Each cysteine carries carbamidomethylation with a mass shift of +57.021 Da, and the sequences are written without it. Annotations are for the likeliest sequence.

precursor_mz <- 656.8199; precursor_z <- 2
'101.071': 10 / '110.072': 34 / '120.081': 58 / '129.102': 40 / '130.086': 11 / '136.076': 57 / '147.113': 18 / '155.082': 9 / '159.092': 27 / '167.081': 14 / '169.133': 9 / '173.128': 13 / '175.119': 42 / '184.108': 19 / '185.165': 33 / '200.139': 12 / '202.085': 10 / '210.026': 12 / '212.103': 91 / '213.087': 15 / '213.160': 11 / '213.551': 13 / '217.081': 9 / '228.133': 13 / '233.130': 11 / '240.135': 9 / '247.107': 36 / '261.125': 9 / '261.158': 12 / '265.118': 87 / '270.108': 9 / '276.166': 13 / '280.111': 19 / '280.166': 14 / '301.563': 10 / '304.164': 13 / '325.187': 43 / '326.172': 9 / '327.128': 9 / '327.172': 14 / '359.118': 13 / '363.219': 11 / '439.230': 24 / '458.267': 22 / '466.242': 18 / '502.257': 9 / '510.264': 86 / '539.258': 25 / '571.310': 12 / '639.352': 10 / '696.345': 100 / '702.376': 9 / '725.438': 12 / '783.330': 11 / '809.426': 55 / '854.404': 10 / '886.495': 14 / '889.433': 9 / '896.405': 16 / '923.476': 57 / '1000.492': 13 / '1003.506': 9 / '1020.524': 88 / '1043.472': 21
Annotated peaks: y_1 = 175.119, y_2 = 276.166, y_3 = 439.230, y_4 = 510.264, y_5 = 696.345, y_6 = 809.426, y_7 = 923.476, y_8 = 1020.524, y_8-NH3 = 1003.506, y_8-NH3++ = 502.257, a_2 = 265.118, internal PN-CO = 184.108, internal NL-CO = 200.139, internal PN = 212.103, internal NL = 228.133, internal YP-CO = 233.130, internal YP = 261.125, internal PNL = 325.187, immonium Y = 136.076, immonium W = 159.092
Sequence: EYPNLWAYTR, almost certain, 99%
Elemental formula: C62H85N15O17
Theoretical neutral mass: 1311.6248 Da
Precursor mass error: +0.4 ppm
Matched intensity: 55%
Bond coverage: 8 of 9
Observed mass: 1311.625 Da
Residues the ladder does not order: E1-Y2

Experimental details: The sample material stems from Dreissena rostriformis bugensis. Sample details: material: digestive gland. Proteolytic enzyme: trypsin. Source instrument: Q Exactive HF-X.